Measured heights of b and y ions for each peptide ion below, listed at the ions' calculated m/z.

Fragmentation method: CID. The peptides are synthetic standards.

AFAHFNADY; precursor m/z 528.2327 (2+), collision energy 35
(182.081 35%) <y1+>
(219.113 4%) <b2+>
(297.108 32%) <y2+>
(368.145 5%) <y3+>
(380.182 2%) <b7++>
(427.209 4%) <b4+>
(437.696 57%) <b8++>
(482.188 2%) <y4+>
(574.277 3%) <b5+>
(629.257 3%) <y5+>
(688.320 16%) <b6+>
(759.357 51%) <b7+>
(766.315 1%) <y6+>
(837.353 9%) <y7+>
(874.384 100%) <b8+>

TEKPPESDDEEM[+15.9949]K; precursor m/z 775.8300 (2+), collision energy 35
(294.148 2%) <y2+>
(359.193 5%) <b3+>
(435.163 1%) <y7++>
(456.245 1%) <b4+>
(500.217 2%) <b9++>
(548.211 6%) <y9++>
(552.233 9%) <y4+>
(564.738 1%) <b10++>
(596.737 23%) <y10++>
(629.260 9%) <b11++>
(660.785 40%) <y11++>
(667.260 8%) <y5+>
(682.341 52%) <b6+>
(702.777 5%) <b12++>
(769.373 1%) <b7+>
(869.319 7%) <y7+>
(884.400 8%) <b8+>
(998.362 3%) <y8+>
(999.427 8%) <b9+>
(1095.415 10%) <y9+>
(1128.469 14%) <b10+>
(1192.467 100%) <y10+>
(1257.512 2%) <b11+>
(1320.562 1%) <y11+>
(1404.547 1%) <b12+>

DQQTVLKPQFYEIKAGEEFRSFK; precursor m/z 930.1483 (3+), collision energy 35
(294.181 1%) <y2+>
(372.151 4%) <b3+>
(381.213 2%) <y3+>
(455.753 11%) <b8++>
(473.199 7%) <b4+>
(519.783 2%) <b9++>
(535.767 7%) <y9++>
(537.314 5%) <y4+>
(572.267 5%) <b5+>
(593.317 3%) <b10++>
(599.814 7%) <y10++>
(656.356 19%) <y11++>
(674.848 1%) <b11++>
(684.383 10%) <y5+>
(685.352 14%) <b6+>
(720.878 2%) <y12++>
(739.370 5%) <b12++>
(795.912 6%) <b13++>
(802.409 5%) <y13++>
(813.425 13%) <y6+>
(859.959 8%) <b14++>
(875.944 8%) <y14++>
(895.478 27%) <b15++>
(910.499 13%) <b8+>
(939.973 1%) <y15++>
(942.468 11%) <y7+>
(988.510 100%) <b17++>
(999.489 33%) <y8+>
(1038.558 7%) <b9+>
(1053.031 62%) <b18++>
(1070.526 45%) <y9+>
(1109.089 87%) <y18++>
(1158.623 36%) <y19++>
(1185.626 2%) <b10+>
(1198.621 15%) <y10+>
(1204.616 7%) <b20++>
(1209.147 39%) <y20++>
(1273.176 13%) <y21++>
(1311.706 5%) <y11+>
(1321.666 10%) <b22++>
(1348.690 3%) <b11+>
(1440.748 2%) <y12+>
(1477.732 8%) <b12+>
(1590.816 6%) <b13+>
(1718.911 1%) <b14+>

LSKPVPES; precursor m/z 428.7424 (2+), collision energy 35
(201.123 17%) <b2+>
(235.092 3%) <y2+>
(311.700 9%) <b6++>
(328.684 1%) <y6++>
(329.218 11%) <b3+>
(332.145 98%) <y3+>
(372.200 2%) <y7++>
(376.221 100%) <b7++>
(525.340 85%) <b5+>
(528.266 33%) <y5+>
(622.392 7%) <b6+>
(656.361 39%) <y6+>
(743.393 19%) <y7+>
(751.435 51%) <b7+>

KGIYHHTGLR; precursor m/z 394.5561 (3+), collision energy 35
(292.169 37%) <y5++>
(300.169 2%) <b5++>
(345.224 9%) <y3+>
(360.699 11%) <y6++>
(368.698 15%) <b6++>
(419.222 4%) <b7++>
(442.230 7%) <y7++>
(446.272 20%) <y4+>
(447.733 7%) <b8++>
(462.271 2%) <b4+>
(498.772 9%) <y8++>
(527.283 100%) <y9++>
(583.331 7%) <y5+>
(599.330 15%) <b5+>

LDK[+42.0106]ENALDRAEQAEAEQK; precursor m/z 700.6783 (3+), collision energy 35
(229.118 3%) <b2+>
(275.171 6%) <y2+>
(399.224 20%) <b3+>
(402.198 2%) <y7++>
(404.214 3%) <y3+>
(466.720 1%) <y8++>
(475.251 14%) <y4+>
(528.266 10%) <b4+>
(549.283 5%) <b9++>
(580.289 21%) <y10++>
(584.801 7%) <b10++>
(604.294 14%) <y5+>
(637.802 32%) <y11++>
(642.309 4%) <b5+>
(649.323 21%) <b11++>
(675.331 25%) <y6+>
(694.344 12%) <y12++>
(713.346 14%) <b6+>
(729.863 29%) <y13++>
(748.871 7%) <b13++>
(786.884 100%) <y14++>
(803.389 24%) <y7+>
(813.392 9%) <b14++>
(826.430 4%) <b7+>
(848.910 7%) <b15++>
(851.406 76%) <y15++>
(913.432 10%) <b16++>
(932.432 11%) <y8+>
(936.458 83%) <y16++>
(941.457 5%) <b8+>
(977.461 7%) <b17++>
(993.972 52%) <y17++>
(1003.469 4%) <y9+>
(1097.559 1%) <b9+>
(1159.570 1%) <y10+>
(1168.596 3%) <b10+>
(1297.638 4%) <b11+>

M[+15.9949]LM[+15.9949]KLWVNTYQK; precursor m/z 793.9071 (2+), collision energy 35
(408.162 17%) <b3+>
(438.235 17%) <y3+>
(536.257 8%) <b4+>
(539.282 17%) <y4+>
(575.293 8%) <b9++>
(649.341 33%) <b5+>
(653.325 42%) <y5+>
(663.847 25%) <y10++>
(720.854 17%) <b11++>
(752.394 67%) <y6+>
(835.420 17%) <b6+>
(934.489 33%) <b7+>
(938.473 100%) <y7+>
(1048.532 8%) <b8+>
(1051.557 50%) <y8+>
(1179.652 25%) <y9+>
(1312.643 17%) <b10+>
(1440.701 8%) <b11+>

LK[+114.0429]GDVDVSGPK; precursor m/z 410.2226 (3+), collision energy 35
(147.113 2%) <y1+>
(194.613 2%) <y4++>
(244.166 13%) <y2+>
(264.642 4%) <b4++>
(301.187 47%) <y3+>
(314.177 19%) <b5++>
(351.195 6%) <y7++>
(356.229 8%) <b2+>
(371.690 78%) <b6++>
(388.219 100%) <y4+>
(421.224 28%) <b7++>
(437.219 5%) <y9++>
(464.740 23%) <b8++>
(487.287 55%) <y5+>
(493.251 6%) <b9++>
(528.278 13%) <b4+>
(541.777 5%) <b10++>
(558.288 14%) <y10++>
(602.314 37%) <y6+>
(627.346 19%) <b5+>
(701.383 2%) <y7+>
(742.373 32%) <b6+>
(841.441 2%) <b7+>

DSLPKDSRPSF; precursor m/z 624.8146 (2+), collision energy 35
(203.066 1%) <b2+>
(350.171 4%) <y3+>
(418.717 5%) <y7++>
(450.233 2%) <b8++>
(467.243 100%) <y8++>
(506.272 2%) <y4+>
(523.785 12%) <y9++>
(541.298 2%) <b5+>
(542.275 3%) <b10++>
(567.301 41%) <y10++>
(593.304 34%) <y5+>
(656.325 15%) <b6+>
(708.331 20%) <y6+>
(836.426 5%) <y7+>
(899.458 5%) <b8+>
(933.479 31%) <y8+>

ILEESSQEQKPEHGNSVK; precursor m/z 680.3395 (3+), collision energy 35
(227.175 4%) <b2+>
(356.218 1%) <b3+>
(434.220 2%) <y8++>
(498.267 2%) <y9++>
(562.296 2%) <y10++>
(626.818 2%) <y11++>
(641.337 2%) <y6+>
(690.847 1%) <y12++>
(734.363 4%) <y13++>
(777.879 18%) <y14++>
(842.400 23%) <y15++>
(867.432 5%) <y8+>
(906.922 100%) <y16++>
(946.953 2%) <b17++>
(963.464 16%) <y17++>

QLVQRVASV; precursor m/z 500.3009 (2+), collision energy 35
(205.118 100%) <y2+>
(242.150 22%) <b2+>
(276.155 21%) <y3+>
(313.193 3%) <b5++>
(330.195 6%) <y6++>
(341.218 28%) <b3+>
(362.727 3%) <b6++>
(375.224 16%) <y4+>
(379.730 16%) <y7++>
(398.245 40%) <b7++>
(436.272 6%) <y8++>
(441.761 85%) <b8++>
(469.277 21%) <b4+>
(531.325 52%) <y5+>
(625.378 10%) <b5+>
(659.383 66%) <y6+>
(724.446 22%) <b6+>
(758.452 64%) <y7+>
(795.484 58%) <b7+>
(871.536 4%) <y8+>
(882.516 4%) <b8+>

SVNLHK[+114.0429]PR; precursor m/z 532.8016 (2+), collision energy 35
(175.119 13%) <y1+>
(187.108 5%) <b2+>
(272.172 31%) <y2+>
(276.150 4%) <b5++>
(301.151 27%) <b3+>
(326.188 29%) <y4++>
(382.730 8%) <y5++>
(397.219 4%) <b6++>
(414.235 9%) <b4+>
(439.751 80%) <y6++>
(445.746 6%) <b7++>
(489.286 22%) <y7++>
(514.310 100%) <y3+>
(551.294 17%) <b5+>
(651.369 76%) <y4+>
(764.453 14%) <y5+>
(793.432 18%) <b6+>
(878.495 12%) <y6+>

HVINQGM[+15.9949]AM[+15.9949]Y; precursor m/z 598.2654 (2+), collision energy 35
(182.081 2%) <y1+>
(237.135 4%) <b2+>
(329.117 10%) <y2+>
(350.219 22%) <b3+>
(398.692 6%) <b7++>
(400.154 15%) <y3+>
(434.211 19%) <b8++>
(464.262 9%) <b4+>
(507.728 100%) <b9++>
(547.189 3%) <y4+>
(592.320 4%) <b5+>
(604.211 1%) <y5+>
(649.342 3%) <b6+>
(732.269 7%) <y6+>
(796.377 20%) <b7+>
(846.312 33%) <y7+>
(867.414 20%) <b8+>
(959.396 1%) <y8+>
(1014.450 9%) <b9+>

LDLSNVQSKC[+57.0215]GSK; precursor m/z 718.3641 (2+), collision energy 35
(229.118 1%) <b2+>
(234.145 1%) <y2+>
(291.166 4%) <y3+>
(342.202 6%) <b3+>
(397.695 1%) <y7++>
(429.234 3%) <b4+>
(447.229 3%) <y8++>
(451.197 15%) <y4+>
(493.269 5%) <b9++>
(504.251 9%) <y9++>
(543.277 4%) <b5+>
(547.767 22%) <y10++>
(573.285 2%) <b10++>
(579.292 8%) <y5+>
(601.795 3%) <b11++>
(604.309 100%) <y11++>
(642.346 10%) <b6+>
(645.311 3%) <b12++>
(661.822 25%) <y12++>
(666.324 21%) <y6+>
(770.404 2%) <b7+>
(794.383 23%) <y7+>
(857.436 2%) <b8+>
(893.451 15%) <y8+>
(985.531 2%) <b9+>
(1007.494 12%) <y9+>
(1094.526 15%) <y10+>
(1145.562 2%) <b10+>
(1202.583 2%) <b11+>
(1207.610 2%) <y11+>
(1289.615 4%) <b12+>